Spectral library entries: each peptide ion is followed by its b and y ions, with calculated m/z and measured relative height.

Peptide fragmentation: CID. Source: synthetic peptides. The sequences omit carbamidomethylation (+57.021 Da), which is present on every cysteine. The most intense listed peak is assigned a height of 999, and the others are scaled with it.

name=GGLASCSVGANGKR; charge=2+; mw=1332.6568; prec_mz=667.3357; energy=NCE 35
1219.621 : 2 <y12>
1159.552 : 55 <b13>
1106.537 : 113 <y11>
1035.500 : 528 <y10>
1031.458 : 13 <b12>
974.436 : 29 <b11>
948.468 : 433 <y9>
860.393 : 26 <b10>
789.356 : 229 <b9>
788.437 : 541 <y8>
732.334 : 57 <b8>
701.405 : 319 <y7>
638.825 : 52 <y13++>
633.266 : 51 <b7>
610.314 : 95 <y12++>
602.337 : 999 <y6>
580.280 : 24 <b13++>
553.772 : 503 <y11++>
546.234 : 82 <b6>
545.315 : 267 <y5>
518.254 : 279 <y10++>
474.738 : 293 <y9++>
474.278 : 293 <y4>
386.203 : 79 <b5>
360.235 : 103 <y3>
351.206 : 32 <y7++>
303.214 : 20 <y2>
299.171 : 74 <b4>
228.134 : 102 <b3>
$$$$

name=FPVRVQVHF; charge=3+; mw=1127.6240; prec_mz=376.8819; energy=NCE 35
826.493 : 6 <b7>
785.442 : 1 <y6>
727.425 : 1 <b6>
629.341 : 2 <y5>
599.366 : 1 <b5>
530.272 : 2 <y4>
500.298 : 14 <b4>
491.285 : 999 <y8++>
482.280 : 103 <b8++>
442.759 : 228 <y7++>
413.750 : 2 <b7++>
402.214 : 6 <y3>
393.224 : 16 <y6++>
364.216 : 8 <b6++>
344.197 : 7 <b3>
315.174 : 1 <y5++>
303.145 : 40 <y2>
300.187 : 2 <b5++>
250.653 : 3 <b4++>
245.128 : 32 <b2>
166.086 : 62 <y1>
152.076 : 1 <y2++>
$$$$

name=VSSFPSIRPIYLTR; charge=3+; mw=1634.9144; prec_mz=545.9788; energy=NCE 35
1362.789 : 1 <y11>
1118.668 : 1 <y9>
971.531 : 1 <b9>
918.552 : 1 <y7>
874.478 : 2 <b8>
768.930 : 324 <y13++>
762.451 : 45 <y6>
725.414 : 999 <y12++>
718.377 : 7 <b7>
681.898 : 139 <y11++>
665.398 : 4 <y5>
624.343 : 3 <b11++>
608.364 : 985 <y10++>
605.293 : 2 <b6>
559.838 : 39 <y9++>
552.314 : 3 <y4>
542.811 : 1 <b10++>
518.261 : 23 <b5>
516.322 : 17 <y8++>
486.269 : 5 <b9++>
459.780 : 16 <y7++>
437.743 : 12 <b8++>
421.208 : 43 <b4>
389.251 : 3 <y3>
381.729 : 8 <y6++>
333.203 : 1 <y5++>
276.661 : 2 <y4++>
276.167 : 2 <y2>
274.140 : 7 <b3>
195.129 : 1 <y3++>
187.108 : 63 <b2>
175.119 : 4 <y1>
$$$$

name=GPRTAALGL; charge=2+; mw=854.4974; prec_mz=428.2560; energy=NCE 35
724.410 : 345 <b8>
701.430 : 4 <y7>
667.389 : 999 <b7>
554.305 : 306 <b6>
545.329 : 12 <y6>
483.267 : 51 <b5>
444.282 : 4 <y5>
412.230 : 10 <b4>
399.745 : 5 <y8++>
373.245 : 29 <y4>
362.709 : 274 <b8++>
351.219 : 16 <y7++>
334.198 : 82 <b7++>
311.183 : 33 <b3>
302.207 : 171 <y3>
277.656 : 6 <b6++>
242.137 : 5 <b5++>
189.123 : 490 <y2>
155.081 : 1 <b2>
132.102 : 67 <y1>
$$$$

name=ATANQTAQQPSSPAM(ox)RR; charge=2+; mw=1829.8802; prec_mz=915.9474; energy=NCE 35
1658.803 : 270 <y15>
1656.776 : 583 <b16>
1500.675 : 47 <b15>
1345.664 : 89 <y12>
1282.602 : 222 <b13>
1244.616 : 192 <y11>
1185.549 : 230 <b12>
1173.579 : 170 <y10>
1098.517 : 405 <b11>
1045.521 : 254 <y9>
1011.485 : 332 <b10>
880.429 : 385 <y16++>
828.892 : 303 <b16++>
820.409 : 879 <y7>
794.386 : 661 <y14++>
786.374 : 999 <b8>
737.365 : 82 <y13++>
733.377 : 533 <y6>
673.336 : 457 <y12++>
658.315 : 239 <b7>
646.345 : 481 <y5>
622.812 : 596 <y11++>
587.293 : 469 <y10++>
587.278 : 469 <b6>
523.264 : 161 <y9++>
486.231 : 288 <b5>
478.255 : 67 <y3>
358.172 : 97 <b4>
$$$$

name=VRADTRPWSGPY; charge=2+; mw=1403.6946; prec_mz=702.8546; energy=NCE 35
1149.532 : 77 <y10>
1126.575 : 1 <b10>
1078.495 : 32 <y9>
982.522 : 3 <b8>
963.468 : 999 <y8>
862.421 : 24 <y7>
706.320 : 13 <y6>
653.320 : 39 <y11++>
612.318 : 78 <b11++>
609.267 : 11 <y5>
575.270 : 3 <y10++>
563.791 : 33 <b10++>
543.289 : 29 <b5>
535.281 : 27 <b9++>
491.764 : 15 <b8++>
482.238 : 1 <y8++>
442.241 : 892 <b4>
423.187 : 14 <y4>
398.725 : 3 <b7++>
350.198 : 1 <b6++>
336.155 : 30 <y3>
327.214 : 21 <b3>
279.134 : 84 <y2>
256.177 : 60 <b2>
$$$$

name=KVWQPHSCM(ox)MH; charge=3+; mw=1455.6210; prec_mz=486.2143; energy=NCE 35
1043.386 : 11 <y8>
1023.483 : 1 <b8>
915.327 : 323 <y7>
863.452 : 5 <b7>
818.274 : 26 <y6>
776.420 : 31 <b6>
681.215 : 164 <y5>
664.770 : 999 <y10++>
651.283 : 544 <b10++>
639.361 : 45 <b5>
615.236 : 799 <y9++>
594.183 : 80 <y4>
542.309 : 38 <b4>
522.196 : 77 <y8++>
512.245 : 45 <b8++>
458.167 : 156 <y7++>
434.153 : 55 <y3>
432.230 : 57 <b7++>
414.250 : 91 <b3>
409.641 : 72 <y6++>
388.714 : 94 <b6++>
341.111 : 32 <y5++>
320.184 : 14 <b5++>
297.595 : 18 <y4++>
287.117 : 19 <y2>
228.171 : 30 <b2>
156.077 : 324 <y1>
144.062 : 1 <y2++>
$$$$